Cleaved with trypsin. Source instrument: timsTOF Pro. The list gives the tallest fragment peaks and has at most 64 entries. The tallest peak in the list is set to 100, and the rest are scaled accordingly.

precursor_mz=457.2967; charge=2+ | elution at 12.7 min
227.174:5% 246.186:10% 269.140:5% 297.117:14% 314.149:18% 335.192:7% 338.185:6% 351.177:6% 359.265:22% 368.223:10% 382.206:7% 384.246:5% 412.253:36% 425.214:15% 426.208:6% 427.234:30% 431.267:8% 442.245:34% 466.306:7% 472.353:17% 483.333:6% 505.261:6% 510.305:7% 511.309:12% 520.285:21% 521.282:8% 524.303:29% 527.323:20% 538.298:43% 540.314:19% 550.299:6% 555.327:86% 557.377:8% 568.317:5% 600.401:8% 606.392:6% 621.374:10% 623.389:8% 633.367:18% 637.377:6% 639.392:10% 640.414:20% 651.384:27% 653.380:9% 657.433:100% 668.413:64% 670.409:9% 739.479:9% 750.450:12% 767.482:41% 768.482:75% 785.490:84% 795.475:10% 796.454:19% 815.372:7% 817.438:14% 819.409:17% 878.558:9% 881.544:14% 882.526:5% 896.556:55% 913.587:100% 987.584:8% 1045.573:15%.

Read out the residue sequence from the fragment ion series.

Neutral precursor mass: 912.579 Da, from m/z 457.2967 at charge 2+.

y ions in order from the C-terminus, measured from water plus a proton (19.018):
y2 246.186: +227.168 = tentatively K + V, order unknown
y3 359.265: +113.079 = L/I
y4 472.353: +113.088 = L/I
y5 600.401: +128.048 = Q
y6 657.433: +57.032 = G
y7 785.490: +128.057 = Q
Final y -> MH+: 128.10 = K

The b series goes from the N-terminus, and its starting value is a proton (1.007):
b(n) 442.245: +441.238 = a gap that this step does not resolve
b(n) 555.327: +113.082 = L/I
b(n) 668.413: +113.086 = L/I
b(n) 767.482: +99.069 = V
The whole peptide (MH+ - H2O) lies 128.09 above the last b ion, matching K

For the matched peptide, KQGQILVK, the calculated mass is 912.576 Da. Note that the steps do not separate L from I.

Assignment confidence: 99%
Fragment assignments: y2 at 246.186, internal-QGQ at 314.149, y3 at 359.265, b7++ at 384.246, b4-NH3 at 425.214, internal-QGQI at 427.234, b4 at 442.245, y4 at 472.353, b5-NH3 at 538.298, b5 at 555.327, y5 at 600.401, y6-NH3 at 640.414, b6-NH3 at 651.384, y6 at 657.433, b6 at 668.413, b7-NH3 at 750.450, b7 at 767.482, y7 at 785.490, precursor at 913.587